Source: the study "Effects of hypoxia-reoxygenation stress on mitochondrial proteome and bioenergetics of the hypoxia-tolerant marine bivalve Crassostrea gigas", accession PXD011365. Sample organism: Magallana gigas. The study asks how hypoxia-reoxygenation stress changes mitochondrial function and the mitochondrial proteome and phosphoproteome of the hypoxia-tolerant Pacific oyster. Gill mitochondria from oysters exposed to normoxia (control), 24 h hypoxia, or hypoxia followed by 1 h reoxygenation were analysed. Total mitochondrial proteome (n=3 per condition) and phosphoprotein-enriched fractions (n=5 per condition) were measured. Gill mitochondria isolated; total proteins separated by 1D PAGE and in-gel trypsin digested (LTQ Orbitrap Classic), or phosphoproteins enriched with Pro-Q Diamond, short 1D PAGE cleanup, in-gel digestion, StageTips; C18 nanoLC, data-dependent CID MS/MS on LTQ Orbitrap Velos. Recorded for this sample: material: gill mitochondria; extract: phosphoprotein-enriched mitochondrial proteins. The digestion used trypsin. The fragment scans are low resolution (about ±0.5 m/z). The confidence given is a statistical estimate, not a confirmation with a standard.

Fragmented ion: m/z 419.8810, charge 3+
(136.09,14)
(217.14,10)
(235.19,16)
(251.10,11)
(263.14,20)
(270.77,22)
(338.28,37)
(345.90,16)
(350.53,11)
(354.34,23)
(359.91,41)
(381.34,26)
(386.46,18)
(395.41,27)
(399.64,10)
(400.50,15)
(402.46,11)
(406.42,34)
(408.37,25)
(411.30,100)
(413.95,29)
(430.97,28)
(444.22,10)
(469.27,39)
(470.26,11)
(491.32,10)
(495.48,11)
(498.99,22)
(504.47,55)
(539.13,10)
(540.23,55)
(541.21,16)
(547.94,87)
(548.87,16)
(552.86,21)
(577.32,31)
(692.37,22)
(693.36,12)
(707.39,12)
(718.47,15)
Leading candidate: YSKPLEAMYR
Reliability: secure
Lower-ranked matches: n/a
PTMs: none; Mass error: -0.9 ppm; Explained intensity: 49%; Backbone bonds with an ion: 5 of 9; Order not fixed by the main ion series: K3-E6, Y9-R10
Peak assignments: 338.28 y(2), 469.27 y(3), 235.19 y(3)^2+, 540.23 y(4), 270.77 y(4)^2+, 504.47 y(8)^2+, 547.94 y(9)^2+, 251.10 b(2), 718.47 b(6), 359.91 b(6)^2+, 395.41 b(7)^2+, 386.46 b(7)-18^2+, 413.95 p-18^3+, 136.09 imm Y, 470.26 y(3) isotope, 541.21 y(4) isotope